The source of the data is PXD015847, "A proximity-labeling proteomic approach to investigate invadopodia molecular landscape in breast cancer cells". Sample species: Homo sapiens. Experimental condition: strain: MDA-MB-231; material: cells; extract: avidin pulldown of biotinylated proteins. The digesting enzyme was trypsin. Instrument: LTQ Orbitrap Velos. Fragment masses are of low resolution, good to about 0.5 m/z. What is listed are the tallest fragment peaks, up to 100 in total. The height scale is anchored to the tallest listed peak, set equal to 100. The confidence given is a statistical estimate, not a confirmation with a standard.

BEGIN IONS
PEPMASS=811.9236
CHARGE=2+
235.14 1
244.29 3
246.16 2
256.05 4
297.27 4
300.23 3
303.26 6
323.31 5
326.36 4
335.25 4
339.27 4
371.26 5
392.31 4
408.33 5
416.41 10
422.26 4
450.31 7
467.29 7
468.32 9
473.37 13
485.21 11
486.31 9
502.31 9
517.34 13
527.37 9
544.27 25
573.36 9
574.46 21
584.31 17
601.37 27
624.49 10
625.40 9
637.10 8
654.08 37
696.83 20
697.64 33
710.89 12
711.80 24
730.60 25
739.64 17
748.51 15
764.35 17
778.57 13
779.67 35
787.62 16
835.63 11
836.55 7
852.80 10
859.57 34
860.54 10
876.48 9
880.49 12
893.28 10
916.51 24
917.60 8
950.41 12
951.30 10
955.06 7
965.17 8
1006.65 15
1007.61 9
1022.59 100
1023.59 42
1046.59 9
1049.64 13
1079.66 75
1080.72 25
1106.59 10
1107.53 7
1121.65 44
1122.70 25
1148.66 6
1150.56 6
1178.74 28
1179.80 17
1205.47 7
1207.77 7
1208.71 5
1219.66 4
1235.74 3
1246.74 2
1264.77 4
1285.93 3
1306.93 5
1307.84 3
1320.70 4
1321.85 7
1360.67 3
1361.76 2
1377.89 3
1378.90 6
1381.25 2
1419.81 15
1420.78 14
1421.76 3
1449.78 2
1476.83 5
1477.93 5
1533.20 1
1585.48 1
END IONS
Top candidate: SNDK(+57.02)VYENVTGLVK (0.45) or SND(+57.02)KVYENVTGLVK (0.20) or (+57.02)-SNDKVYENVTGLVK (0.10)
Same sequence; the site is what is uncertain.
Observed mass: 1621.833 Da
Fragment matches, taking the likeliest candidate: y9 at 1022.59; y10 at 1121.65; y9 13C at 1023.59; y11++ at 654.08; y8 at 859.57; b5 at 601.37; y7 at 730.60; y10 13C at 1122.70; b5-NH3 at 584.31; b6 at 764.35; y5 at 517.34; b4-NH3 at 485.21; b9 at 1106.59; y8 13C at 860.54; y4 at 416.41; b7-NH3 at 876.48; a5 at 573.36; b4 at 502.31; b9 13C at 1107.53; b13 13C at 1477.93; b13 at 1476.83; y11 at 1306.93; b11 at 1264.77; y11 13C at 1307.84; b3-NH3 at 300.23; b12-NH3 at 1360.67; y2 at 246.16; b12-NH3 13C at 1361.76; b11-H2O at 1246.74